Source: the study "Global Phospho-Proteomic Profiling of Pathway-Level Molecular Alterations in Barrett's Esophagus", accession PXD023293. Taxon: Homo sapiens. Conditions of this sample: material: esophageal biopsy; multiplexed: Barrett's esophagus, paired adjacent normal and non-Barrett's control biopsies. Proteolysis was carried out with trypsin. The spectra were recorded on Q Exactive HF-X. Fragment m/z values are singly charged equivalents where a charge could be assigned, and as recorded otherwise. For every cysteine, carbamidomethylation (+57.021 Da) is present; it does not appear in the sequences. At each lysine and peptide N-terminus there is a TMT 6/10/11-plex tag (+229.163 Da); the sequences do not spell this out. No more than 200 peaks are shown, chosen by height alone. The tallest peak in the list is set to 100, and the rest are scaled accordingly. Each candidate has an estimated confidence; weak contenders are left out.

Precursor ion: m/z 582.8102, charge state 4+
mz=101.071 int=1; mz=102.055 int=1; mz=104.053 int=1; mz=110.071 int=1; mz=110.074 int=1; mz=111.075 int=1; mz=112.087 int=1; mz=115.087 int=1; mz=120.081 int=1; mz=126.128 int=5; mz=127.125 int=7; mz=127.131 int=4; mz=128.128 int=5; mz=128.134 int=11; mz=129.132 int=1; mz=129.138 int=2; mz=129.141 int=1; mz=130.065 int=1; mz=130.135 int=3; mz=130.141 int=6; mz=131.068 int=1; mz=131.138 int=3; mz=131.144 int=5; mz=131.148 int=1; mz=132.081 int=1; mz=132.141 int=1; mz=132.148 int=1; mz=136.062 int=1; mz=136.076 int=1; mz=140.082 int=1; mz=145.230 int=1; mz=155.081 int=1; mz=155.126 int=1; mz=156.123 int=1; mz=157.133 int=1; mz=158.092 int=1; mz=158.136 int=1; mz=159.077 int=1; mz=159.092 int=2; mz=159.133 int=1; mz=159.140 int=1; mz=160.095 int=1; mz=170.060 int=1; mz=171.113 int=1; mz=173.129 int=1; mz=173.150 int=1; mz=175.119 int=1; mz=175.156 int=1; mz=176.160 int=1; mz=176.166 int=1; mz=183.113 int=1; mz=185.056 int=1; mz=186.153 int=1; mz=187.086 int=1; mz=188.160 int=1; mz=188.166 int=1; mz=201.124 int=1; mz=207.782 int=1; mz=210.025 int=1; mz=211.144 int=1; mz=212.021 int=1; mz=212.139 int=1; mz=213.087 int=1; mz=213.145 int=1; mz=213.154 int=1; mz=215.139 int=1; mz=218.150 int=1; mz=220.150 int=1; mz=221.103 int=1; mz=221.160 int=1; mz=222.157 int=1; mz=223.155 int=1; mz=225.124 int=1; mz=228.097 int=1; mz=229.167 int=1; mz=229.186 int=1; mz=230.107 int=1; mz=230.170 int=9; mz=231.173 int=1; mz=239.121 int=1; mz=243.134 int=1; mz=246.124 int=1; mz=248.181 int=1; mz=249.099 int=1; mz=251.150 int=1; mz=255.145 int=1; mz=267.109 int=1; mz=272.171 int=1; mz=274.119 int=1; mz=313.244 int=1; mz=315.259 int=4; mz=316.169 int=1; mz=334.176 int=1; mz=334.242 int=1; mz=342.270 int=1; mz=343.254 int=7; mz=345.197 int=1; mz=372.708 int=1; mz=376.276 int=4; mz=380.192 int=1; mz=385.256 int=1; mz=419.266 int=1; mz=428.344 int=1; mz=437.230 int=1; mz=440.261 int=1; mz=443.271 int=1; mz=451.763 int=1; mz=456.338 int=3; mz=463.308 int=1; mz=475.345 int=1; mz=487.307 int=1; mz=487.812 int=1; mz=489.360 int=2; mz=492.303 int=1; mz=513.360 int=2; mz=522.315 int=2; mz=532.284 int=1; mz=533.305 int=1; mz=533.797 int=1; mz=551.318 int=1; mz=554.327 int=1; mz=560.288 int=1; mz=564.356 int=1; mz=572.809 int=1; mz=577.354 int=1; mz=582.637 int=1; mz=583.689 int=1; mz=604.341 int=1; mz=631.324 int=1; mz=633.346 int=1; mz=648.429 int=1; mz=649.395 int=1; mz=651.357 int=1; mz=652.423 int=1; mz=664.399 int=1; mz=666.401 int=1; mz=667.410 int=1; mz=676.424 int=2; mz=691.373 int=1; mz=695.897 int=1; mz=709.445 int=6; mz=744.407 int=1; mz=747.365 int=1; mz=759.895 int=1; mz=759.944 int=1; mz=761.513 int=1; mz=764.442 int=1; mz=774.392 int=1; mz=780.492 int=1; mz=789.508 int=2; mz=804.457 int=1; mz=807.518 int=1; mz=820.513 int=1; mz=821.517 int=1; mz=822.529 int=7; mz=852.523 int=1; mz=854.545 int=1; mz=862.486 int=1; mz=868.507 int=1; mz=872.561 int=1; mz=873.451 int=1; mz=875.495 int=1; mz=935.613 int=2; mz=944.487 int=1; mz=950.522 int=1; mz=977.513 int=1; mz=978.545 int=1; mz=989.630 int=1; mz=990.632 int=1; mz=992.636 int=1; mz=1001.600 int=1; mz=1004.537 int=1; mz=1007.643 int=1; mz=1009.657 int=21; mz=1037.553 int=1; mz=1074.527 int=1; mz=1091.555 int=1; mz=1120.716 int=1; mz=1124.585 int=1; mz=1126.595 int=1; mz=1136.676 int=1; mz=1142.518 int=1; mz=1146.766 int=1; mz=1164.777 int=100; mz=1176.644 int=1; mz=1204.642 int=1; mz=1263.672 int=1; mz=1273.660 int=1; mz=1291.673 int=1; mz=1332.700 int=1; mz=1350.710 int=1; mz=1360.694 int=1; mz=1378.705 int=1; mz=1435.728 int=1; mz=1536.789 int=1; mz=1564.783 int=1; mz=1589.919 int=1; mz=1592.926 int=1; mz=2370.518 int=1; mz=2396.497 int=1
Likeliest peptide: NCKDN(+0.98)LSSWLEHLPR
How sure: 30%
Other possibilities: N(+0.98)CKDNLSSWLEHLPR 30%
Too few site-determining ions to place the modification firmly.
Peak labels (top candidate): 102.055 -> Imm-E, 110.071 -> Imm-H, 111.075 -> Imm-H isotope, 112.087 -> Imm-R-17, 126.128 -> tag reporter, 127.125 -> tag reporter, 127.131 -> tag reporter, 128.128 -> tag reporter, 128.134 -> tag reporter, 129.132 -> tag reporter, 129.138 -> tag reporter, 129.141 -> tag reporter, 130.135 -> tag reporter, 130.141 -> tag reporter, 131.138 -> tag reporter, 131.144 -> tag reporter, 131.148 -> tag reporter, 158.092 -> y(1)-17, 159.092 -> Imm-W, 160.095 -> Imm-W isotope, 175.119 -> y(1), 230.170 -> cleaved tag, 231.173 -> cleaved tag isotope, 255.145 -> y(2)-17, 272.171 -> y(2), 385.256 -> y(3), 522.315 -> y(4), 633.346 -> y(5)-18, 651.357 -> y(5), 764.442 -> y(6), 774.392 -> b(9)-17^2+, 950.522 -> y(7), 1037.553 -> y(8), 1074.527 -> b(5)-17, 1091.555 -> b(5), 1124.585 -> y(9), 1176.644 -> a(6), 1204.642 -> b(6), 1263.672 -> a(7), 1273.660 -> b(7)-18, 1291.673 -> b(7), 1350.710 -> a(8), 1360.694 -> b(8)-18, 1378.705 -> b(8), 1536.789 -> a(9), 1564.783 -> b(9)